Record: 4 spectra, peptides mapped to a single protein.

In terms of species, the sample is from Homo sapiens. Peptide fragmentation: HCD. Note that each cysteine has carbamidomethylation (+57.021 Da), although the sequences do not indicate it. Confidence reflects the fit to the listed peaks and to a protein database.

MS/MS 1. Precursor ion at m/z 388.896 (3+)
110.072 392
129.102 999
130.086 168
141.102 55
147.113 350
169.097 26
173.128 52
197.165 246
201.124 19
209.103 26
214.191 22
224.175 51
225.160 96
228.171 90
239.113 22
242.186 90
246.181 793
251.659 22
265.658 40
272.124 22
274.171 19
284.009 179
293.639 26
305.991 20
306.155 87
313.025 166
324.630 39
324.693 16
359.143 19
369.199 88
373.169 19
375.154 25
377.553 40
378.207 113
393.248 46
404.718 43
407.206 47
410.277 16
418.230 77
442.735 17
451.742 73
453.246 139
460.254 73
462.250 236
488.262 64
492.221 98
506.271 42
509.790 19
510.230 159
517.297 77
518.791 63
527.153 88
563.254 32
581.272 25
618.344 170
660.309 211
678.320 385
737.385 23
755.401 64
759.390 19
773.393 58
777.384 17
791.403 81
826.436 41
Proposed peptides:
  KLPAHTVGDVK (0.99)
Peaks accounted for:
110.072 392 immonium H
129.102 999 y1-H2O
130.086 168 y1-NH3
141.102 55 internal-PA-CO
147.113 350 y1
169.097 26 internal-PA
173.128 52 internal-TV-CO
197.165 246 unknown
201.124 19 internal-TV
209.103 26 internal-AH
214.191 22 a2
224.175 51 b2-H2O
225.160 96 b2-NH3
228.171 90 y2-H2O
239.113 22 internal-HT
242.186 90 b2
246.181 793 y2
251.659 22 unknown
265.658 40 b5-NH3 2+
272.124 22 internal-VGD
274.171 19 b5 2+
284.009 179 unknown
293.639 26 unknown
305.991 20 unknown
306.155 87 internal-PAH
313.025 166 unknown
324.630 39 unknown
324.693 16 b6 2+
359.143 19 unknown
369.199 88 y7-H2O 2+
373.169 19 internal-TVGD
375.154 25 unknown
377.553 40 unknown
378.207 113 y7 2+
393.248 46 b4-NH3
404.718 43 y8-H2O 2+
407.206 47 internal-PAHT
410.277 16 b4
418.230 77 y4
442.735 17 unknown
451.742 73 b9-NH3 2+
453.246 139 y9-H2O 2+
460.254 73 b9 2+
462.250 236 y9 2+
488.262 64 unknown
492.221 98 unknown
506.271 42 internal-PAHTV
509.790 19 b10 2+
510.230 159 unknown
517.297 77 y5
518.791 63 y10 2+
527.153 88 unknown
563.254 32 unknown
581.272 25 unknown
618.344 170 y6
660.309 211 unknown
678.320 385 unknown
737.385 23 y7-H2O
755.401 64 y7
759.390 19 unknown
773.393 58 unknown
777.384 17 unknown
791.403 81 unknown
826.436 41 y8

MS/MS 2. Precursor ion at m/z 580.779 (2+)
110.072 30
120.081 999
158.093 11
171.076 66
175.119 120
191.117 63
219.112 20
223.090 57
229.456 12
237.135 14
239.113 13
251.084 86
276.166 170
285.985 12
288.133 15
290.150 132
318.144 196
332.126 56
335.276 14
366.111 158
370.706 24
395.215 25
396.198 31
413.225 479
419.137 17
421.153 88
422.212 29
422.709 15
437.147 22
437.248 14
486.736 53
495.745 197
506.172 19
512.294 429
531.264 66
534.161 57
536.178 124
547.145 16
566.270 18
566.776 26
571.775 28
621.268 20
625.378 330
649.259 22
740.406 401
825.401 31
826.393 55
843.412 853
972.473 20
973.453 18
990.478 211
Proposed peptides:
  [Acetyl]-AFCDLVHTR (0.99)
Peaks accounted for:
110.072 30 immonium H
120.081 999 immonium F
158.093 11 y1-NH3
171.076 66 unknown
175.119 120 y1
191.117 63 unknown
219.112 20 unknown
223.090 57 unknown
229.456 12 unknown
237.135 14 internal-VH
239.113 13 internal-HT
251.084 86 unknown
276.166 170 y2
285.985 12 unknown
288.133 15 unknown
290.150 132 unknown
318.144 196 unknown
332.126 56 unknown
335.276 14 unknown
366.111 158 unknown
370.706 24 y6 2+
395.215 25 y3-H2O
396.198 31 y3-NH3
413.225 479 y3
419.137 17 unknown
421.153 88 b3
422.212 29 unknown
422.709 15 unknown
437.147 22 unknown
437.248 14 unknown
486.736 53 unknown
495.745 197 unknown
506.172 19 unknown
512.294 429 y4
531.264 66 unknown
534.161 57 unknown
536.178 124 b4
547.145 16 unknown
566.270 18 unknown
566.776 26 unknown
571.775 28 parent-H2O 2+
621.268 20 a5
625.378 330 y5
649.259 22 b5
740.406 401 y6
825.401 31 unknown
826.393 55 unknown
843.412 853 unknown
972.473 20 unknown
973.453 18 unknown
990.478 211 unknown

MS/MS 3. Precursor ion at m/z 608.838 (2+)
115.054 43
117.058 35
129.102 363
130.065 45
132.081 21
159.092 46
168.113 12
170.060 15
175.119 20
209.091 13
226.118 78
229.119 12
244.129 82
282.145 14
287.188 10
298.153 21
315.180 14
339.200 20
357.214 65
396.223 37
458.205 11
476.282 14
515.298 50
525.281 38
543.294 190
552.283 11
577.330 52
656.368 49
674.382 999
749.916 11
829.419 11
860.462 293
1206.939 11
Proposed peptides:
  LDKWPTTLSR (0.99)
Peaks accounted for:
115.054 43 unknown
117.058 35 unknown
129.102 363 unknown
130.065 45 unknown
132.081 21 unknown
159.092 46 immonium W
168.113 12 unknown
170.060 15 unknown
175.119 20 y1
209.091 13 unknown
226.118 78 unknown
229.119 12 b2
244.129 82 internal-DK
282.145 14 unknown
287.188 10 internal-KW-CO
298.153 21 unknown
315.180 14 internal-KW
339.200 20 b3-H2O
357.214 65 b3
396.223 37 unknown
458.205 11 unknown
476.282 14 y4
515.298 50 a4
525.281 38 b4-H2O
543.294 190 b4
552.283 11 unknown
577.330 52 y5
656.368 49 y6-H2O
674.382 999 y6
749.916 11 unknown
829.419 11 unknown
860.462 293 y7
1206.939 11 unknown

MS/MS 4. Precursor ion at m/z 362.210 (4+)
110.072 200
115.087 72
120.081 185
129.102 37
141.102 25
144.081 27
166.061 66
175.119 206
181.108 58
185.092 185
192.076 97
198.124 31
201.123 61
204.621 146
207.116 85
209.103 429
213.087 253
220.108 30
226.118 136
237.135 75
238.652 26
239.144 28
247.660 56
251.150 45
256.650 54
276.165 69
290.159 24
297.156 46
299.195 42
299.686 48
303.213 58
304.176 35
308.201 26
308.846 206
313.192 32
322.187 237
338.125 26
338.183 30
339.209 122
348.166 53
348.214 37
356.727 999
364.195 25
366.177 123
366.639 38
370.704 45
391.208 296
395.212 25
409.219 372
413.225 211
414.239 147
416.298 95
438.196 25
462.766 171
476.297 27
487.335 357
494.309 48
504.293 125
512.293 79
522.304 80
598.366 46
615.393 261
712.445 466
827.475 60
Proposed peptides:
  AHLSLPDPQALKR (0.99)
Peaks accounted for:
110.072 200 immonium H
115.087 72 unknown
120.081 185 unknown
129.102 37 unknown
141.102 25 unknown
144.081 27 unknown
166.061 66 unknown
175.119 206 y1
181.108 58 a2
185.092 185 internal-PD-CO
192.076 97 unknown
198.124 31 internal-PQ-CO
201.123 61 internal-LS
204.621 146 unknown
207.116 85 unknown
209.103 429 b2
213.087 253 internal-PD
220.108 30 unknown
226.118 136 internal-PQ
237.135 75 unknown
238.652 26 unknown
239.144 28 unknown
247.660 56 unknown
251.150 45 internal-HL
256.650 54 unknown
276.165 69 unknown
290.159 24 unknown
297.156 46 internal-PQA
299.195 42 unknown
299.686 48 y5-NH3 2+
303.213 58 y2
304.176 35 b3-H2O
308.201 26 y5 2+
308.846 206 y8 3+
313.192 32 unknown
322.187 237 b3
338.125 26 unknown
338.183 30 internal-HLS
339.209 122 unknown
348.166 53 unknown
348.214 37 y6-NH3 2+
356.727 999 y6 2+
364.195 25 unknown
366.177 123 unknown
366.639 38 unknown
370.704 45 unknown
391.208 296 b4-H2O
395.212 25 unknown
409.219 372 b4
413.225 211 unknown
414.239 147 y7 2+
416.298 95 y3
438.196 25 internal-PDPQ
462.766 171 y8 2+
476.297 27 unknown
487.335 357 y4
494.309 48 a5
504.293 125 b5-H2O
512.293 79 unknown
522.304 80 b5
598.366 46 y5-NH3
615.393 261 y5
712.445 466 y6
827.475 60 y7

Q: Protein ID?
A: Progranulin (GRN, P28799).

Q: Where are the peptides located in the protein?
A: LDKWPTTLSR (46-55), AFCDLVHTR (169-177), KLPAHTVGDVK (273-283), AHLSLPDPQALKR (350-362).

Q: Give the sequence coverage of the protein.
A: 43 of the 593 residues, or 7%.